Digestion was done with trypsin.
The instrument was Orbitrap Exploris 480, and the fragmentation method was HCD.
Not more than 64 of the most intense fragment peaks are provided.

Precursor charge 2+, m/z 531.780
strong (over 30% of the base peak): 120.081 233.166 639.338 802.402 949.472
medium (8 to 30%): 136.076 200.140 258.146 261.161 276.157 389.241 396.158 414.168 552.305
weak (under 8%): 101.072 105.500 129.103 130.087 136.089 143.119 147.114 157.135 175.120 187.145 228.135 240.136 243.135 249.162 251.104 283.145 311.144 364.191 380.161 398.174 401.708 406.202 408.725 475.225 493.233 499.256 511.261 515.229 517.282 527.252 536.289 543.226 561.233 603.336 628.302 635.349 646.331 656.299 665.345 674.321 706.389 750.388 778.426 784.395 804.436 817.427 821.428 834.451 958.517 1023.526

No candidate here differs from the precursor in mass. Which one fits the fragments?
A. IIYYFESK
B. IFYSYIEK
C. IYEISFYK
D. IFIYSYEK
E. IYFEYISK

B, i.e. IFYSYIEK. Ion matches (b and y): 2 for A, 11 for B, 3 for C, 6 for D and 3 for E.

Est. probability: 0.99
Annotated peaks: 147.114 y1; 276.157 y2; 389.241 y3; 552.305 y4; 639.338 y5; 802.402 y6; 401.708 y6++; 949.472 y7; 261.161 b2; 511.261 b4; 674.321 b5; 129.103 y1-H2O; 130.087 y1-NH3; 258.146 y2-H2O; 784.395 y6-H2O; 233.166 a2; 646.331 a5; 243.135 internal IE; 251.104 internal YS; 364.191 internal SYI; 380.161 internal FYS-H2O; 396.158 internal YSY-H2O; 398.174 internal FYS; 406.202 internal YIE; 414.168 internal YSY; 493.233 internal SYIE; 527.252 internal YSYI; 120.081 imm F; 136.076 imm Y